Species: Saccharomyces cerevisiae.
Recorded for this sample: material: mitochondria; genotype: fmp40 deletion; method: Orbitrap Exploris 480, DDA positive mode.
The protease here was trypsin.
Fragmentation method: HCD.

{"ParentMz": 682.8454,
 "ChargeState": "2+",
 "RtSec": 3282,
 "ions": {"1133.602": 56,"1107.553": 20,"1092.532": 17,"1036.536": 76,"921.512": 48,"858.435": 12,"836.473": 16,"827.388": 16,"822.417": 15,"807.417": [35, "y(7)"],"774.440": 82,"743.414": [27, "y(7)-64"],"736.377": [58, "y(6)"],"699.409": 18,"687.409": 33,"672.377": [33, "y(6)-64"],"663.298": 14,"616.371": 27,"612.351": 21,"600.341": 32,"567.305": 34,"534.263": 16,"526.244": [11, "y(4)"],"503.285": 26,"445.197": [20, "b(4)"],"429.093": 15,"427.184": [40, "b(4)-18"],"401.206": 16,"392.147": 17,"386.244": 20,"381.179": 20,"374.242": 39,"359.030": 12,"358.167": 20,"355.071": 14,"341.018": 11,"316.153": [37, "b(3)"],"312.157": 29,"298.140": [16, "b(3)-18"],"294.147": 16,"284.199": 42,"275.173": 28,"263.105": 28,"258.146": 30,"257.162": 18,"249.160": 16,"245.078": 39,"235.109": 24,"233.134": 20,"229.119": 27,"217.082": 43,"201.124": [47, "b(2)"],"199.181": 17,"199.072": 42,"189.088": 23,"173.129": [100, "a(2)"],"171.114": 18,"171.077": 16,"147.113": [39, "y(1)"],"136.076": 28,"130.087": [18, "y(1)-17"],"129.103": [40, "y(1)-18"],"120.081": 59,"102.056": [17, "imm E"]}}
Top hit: SLDELAPLM[Oxidation]MTK
Match probability: 0.55
Could also be: SLDELAPLMM[Oxidation]TK (prob. 0.40)
These differ only in where the modification sits.
Protein match: Small ribosomal subunit protein uS7m (RSM7, P47150); Location: 156-167